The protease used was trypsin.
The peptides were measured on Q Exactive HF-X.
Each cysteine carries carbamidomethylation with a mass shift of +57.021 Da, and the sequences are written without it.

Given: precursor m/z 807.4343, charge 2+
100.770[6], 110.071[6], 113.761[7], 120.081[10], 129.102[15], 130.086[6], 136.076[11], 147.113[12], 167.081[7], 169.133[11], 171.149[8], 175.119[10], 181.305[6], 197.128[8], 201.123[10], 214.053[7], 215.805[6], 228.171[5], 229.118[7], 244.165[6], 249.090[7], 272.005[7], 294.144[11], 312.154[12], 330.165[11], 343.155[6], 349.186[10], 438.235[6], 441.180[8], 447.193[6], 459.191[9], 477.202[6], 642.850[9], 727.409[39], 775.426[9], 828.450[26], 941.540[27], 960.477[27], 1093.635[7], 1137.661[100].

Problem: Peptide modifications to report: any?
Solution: Yes, oxidation on M4.

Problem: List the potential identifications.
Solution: EVTM(ox)PVLTPGSTPLR (prob. 99%)

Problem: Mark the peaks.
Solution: 169.133 -> int(PV-CO), 175.119 -> y1, 197.128 -> int(PV), 201.123 -> a2, 229.118 -> b2, 249.090 -> int(TM(ox)), 312.154 -> b3-H2O, 330.165 -> b3, 459.191 -> b4-H2O, 477.202 -> b4, 642.850 -> y12++, 727.409 -> y7, 828.450 -> y8, 941.540 -> y9, 1137.661 -> y11

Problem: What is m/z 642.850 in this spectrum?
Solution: Identity of m/z 642.850: y12++ - the last 12 residues (MPVLTPGSTPLR), charge 2+.

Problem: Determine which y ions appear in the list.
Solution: y1, y7, y8, y9, y11 and y12.